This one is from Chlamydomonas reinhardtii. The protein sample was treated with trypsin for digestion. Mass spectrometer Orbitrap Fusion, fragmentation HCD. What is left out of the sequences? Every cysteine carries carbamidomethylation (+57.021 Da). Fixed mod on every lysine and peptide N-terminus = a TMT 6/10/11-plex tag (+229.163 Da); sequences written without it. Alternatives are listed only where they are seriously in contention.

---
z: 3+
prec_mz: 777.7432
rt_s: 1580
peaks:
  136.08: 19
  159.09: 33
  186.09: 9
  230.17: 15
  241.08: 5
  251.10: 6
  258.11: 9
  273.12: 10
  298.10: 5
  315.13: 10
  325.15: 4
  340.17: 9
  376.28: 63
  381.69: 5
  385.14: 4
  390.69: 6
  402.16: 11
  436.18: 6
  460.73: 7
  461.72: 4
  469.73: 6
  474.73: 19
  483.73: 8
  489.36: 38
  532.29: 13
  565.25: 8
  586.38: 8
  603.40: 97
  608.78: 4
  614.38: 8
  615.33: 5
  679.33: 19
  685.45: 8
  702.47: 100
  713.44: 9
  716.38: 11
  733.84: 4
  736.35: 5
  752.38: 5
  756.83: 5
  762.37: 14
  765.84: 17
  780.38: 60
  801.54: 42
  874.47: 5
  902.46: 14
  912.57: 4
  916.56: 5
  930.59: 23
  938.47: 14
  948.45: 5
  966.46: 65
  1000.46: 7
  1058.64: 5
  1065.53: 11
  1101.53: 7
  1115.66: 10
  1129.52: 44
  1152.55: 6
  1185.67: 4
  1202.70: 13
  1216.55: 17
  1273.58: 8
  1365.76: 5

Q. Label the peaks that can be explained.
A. y1 +K = 376.28, y2 +L = 489.36, y3 +N = 603.40, y4 +V = 702.47, y5 +V = 801.54, y6 +E = 930.59, y7 +Q = 1058.64, y8 +G = 1115.66, y9 +S = 1202.70, y10 +Y = 1365.76, b3 +STN = 532.29, b4 +M[Oxidation] = 679.33, b5 +T = 780.38, b6 +W = 966.46, b7 +Y = 1129.52, b8 +S = 1216.55, b9 +G = 1273.58, y3-17 = 586.38, y4-17 = 685.45, y6-18 = 912.57, y9-17 = 1185.67, b4-64 = 615.33, b5-64 = 716.38, b5-18 = 762.37, b6-64 = 902.46, b6-18 = 948.45, b7-64 = 1065.53, b8-64 = 1152.55, a5 = 752.38, a6 = 938.47, a7 = 1101.53, internal GQ = 186.09, internal YS = 251.10, internal QE = 258.11, internal SGQ = 273.12, internal GQE = 315.13, internal SGQE = 402.16, internal YSGQ = 436.18, Imm-Y = 136.08, Imm-W = 159.09, intact tag = 230.17

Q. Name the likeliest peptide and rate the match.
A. STNM[Oxidation]TWYSGQEVVNLK (0.99)

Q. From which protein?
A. Elongation factor Tu, chloroplastic (CHLRE_12g498600v5, A0A2K3D3E1), residues 255 to 270 (not unique: other genes encoding it, 2).